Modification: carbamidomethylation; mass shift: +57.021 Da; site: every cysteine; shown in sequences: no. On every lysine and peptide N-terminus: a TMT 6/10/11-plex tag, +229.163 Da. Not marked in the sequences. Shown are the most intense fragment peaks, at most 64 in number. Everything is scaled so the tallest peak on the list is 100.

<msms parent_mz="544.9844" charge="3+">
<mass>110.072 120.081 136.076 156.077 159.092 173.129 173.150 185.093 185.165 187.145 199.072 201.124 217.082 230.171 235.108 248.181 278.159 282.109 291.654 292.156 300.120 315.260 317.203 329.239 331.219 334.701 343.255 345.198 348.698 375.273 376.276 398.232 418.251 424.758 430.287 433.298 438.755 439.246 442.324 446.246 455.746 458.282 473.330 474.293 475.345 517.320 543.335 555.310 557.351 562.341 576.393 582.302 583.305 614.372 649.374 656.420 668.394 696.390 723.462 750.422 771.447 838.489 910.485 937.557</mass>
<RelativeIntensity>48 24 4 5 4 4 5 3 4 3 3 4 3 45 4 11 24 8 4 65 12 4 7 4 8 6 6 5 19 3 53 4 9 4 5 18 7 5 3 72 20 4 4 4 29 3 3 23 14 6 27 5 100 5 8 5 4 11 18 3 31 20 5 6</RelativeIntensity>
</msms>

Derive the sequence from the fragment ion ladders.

The precursor has m/z 544.9844 and charge 3+, which gives a neutral mass of 1631.931 Da.

y ladder from the C-terminus, baseline water + proton = 19.018:
y1 376.276: +357.258 = K(+229.16)
y2 475.345: +99.069 = V
y3 576.393: +101.048 = T
y4 723.462: +147.069 = F
y5 838.489: +115.027 = a mass that would fit D
y6 937.557: +99.068 = V
The gap from the last y ion to the whole peptide (MH+) is 695.38, which corresponds to an unassigned stretch

We read the b series from the N-terminus, starting from a proton (1.007):
b1 317.203: +316.196 = S with the terminal +229.16
b2 446.246: +129.043 = E
b3 583.305: +137.059 = H
b4 696.390: +113.085 = L/I
b6 910.485: +214.095 = perhaps D + V (order unknown)

Combined: SEHLV[115.027]FTVK. These steps give only the mass of each gap. L stands for leucine or isoleucine, which have the same mass.

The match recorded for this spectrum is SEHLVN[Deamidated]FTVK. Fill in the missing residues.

115.027: N[Deamidated], 115.027 by calculation
Total: 1631.929 Da calculated, 1631.931 Da from the precursor.

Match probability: 99%
Assigned peaks: 376.28 = y1 +K, 475.35 = y2 +V, 576.39 = y3 +T, 723.46 = y4 +F, 838.49 = y5 +N[Deamidated], 937.56 = y6 +V, 317.20 = b1 +S, 446.25 = b2 +E, 583.31 = b3 +H, 292.16 = b3++, 696.39 = b4 +L, 348.70 = b4++, 398.23 = b5++ +V, 910.49 = b6 +N[Deamidated], 455.75 = b6++, 418.25 = a2, 555.31 = a3, 668.39 = a4, 173.13 = internal TV-CO, 201.12 = internal TV, 110.07 = Imm-H, 120.08 = Imm-F, 230.17 = cleaved tag